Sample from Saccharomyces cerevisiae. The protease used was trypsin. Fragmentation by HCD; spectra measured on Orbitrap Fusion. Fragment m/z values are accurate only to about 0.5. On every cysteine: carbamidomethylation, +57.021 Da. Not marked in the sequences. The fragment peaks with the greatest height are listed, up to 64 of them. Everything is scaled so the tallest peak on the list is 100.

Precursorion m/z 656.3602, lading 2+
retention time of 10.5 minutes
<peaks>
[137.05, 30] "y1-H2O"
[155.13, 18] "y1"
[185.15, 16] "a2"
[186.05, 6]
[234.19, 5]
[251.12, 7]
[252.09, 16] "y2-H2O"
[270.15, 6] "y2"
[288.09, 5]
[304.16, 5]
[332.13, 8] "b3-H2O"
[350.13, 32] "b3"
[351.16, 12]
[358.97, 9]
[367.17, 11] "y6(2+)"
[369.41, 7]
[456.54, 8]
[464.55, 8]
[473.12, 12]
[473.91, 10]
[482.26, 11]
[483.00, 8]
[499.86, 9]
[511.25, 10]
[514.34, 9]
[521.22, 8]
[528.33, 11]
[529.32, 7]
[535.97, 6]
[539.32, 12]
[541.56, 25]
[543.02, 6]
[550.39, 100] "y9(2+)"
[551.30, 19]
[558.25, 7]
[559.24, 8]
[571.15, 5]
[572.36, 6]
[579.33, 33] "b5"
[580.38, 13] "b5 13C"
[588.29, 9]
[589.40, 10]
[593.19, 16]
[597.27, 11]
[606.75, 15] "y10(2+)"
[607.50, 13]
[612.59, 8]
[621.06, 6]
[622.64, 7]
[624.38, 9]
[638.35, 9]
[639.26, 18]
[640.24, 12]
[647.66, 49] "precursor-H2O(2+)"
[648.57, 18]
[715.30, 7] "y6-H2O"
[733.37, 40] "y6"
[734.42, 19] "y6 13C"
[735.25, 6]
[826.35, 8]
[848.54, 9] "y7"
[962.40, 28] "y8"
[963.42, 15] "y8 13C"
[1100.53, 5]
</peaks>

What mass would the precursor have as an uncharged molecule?
Taking the proton mass 1.00728 off the m/z and then multiplying by 2 gives 1310.706 Da.

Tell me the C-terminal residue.
K, lysine.

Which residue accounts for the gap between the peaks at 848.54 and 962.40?
The spacing of 113.86 matches asparagine (N), whose residue mass is 114.04.

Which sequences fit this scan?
{"VLHNDPSR[Label:13C(6)15N(4)]LDK[Label:13C(6)15N(2)]": "99%"}

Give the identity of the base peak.
The peak at m/z 550.39 is assigned to y9(2+), which represents the last 9 residues (HNDPSRLDK), charge 2+.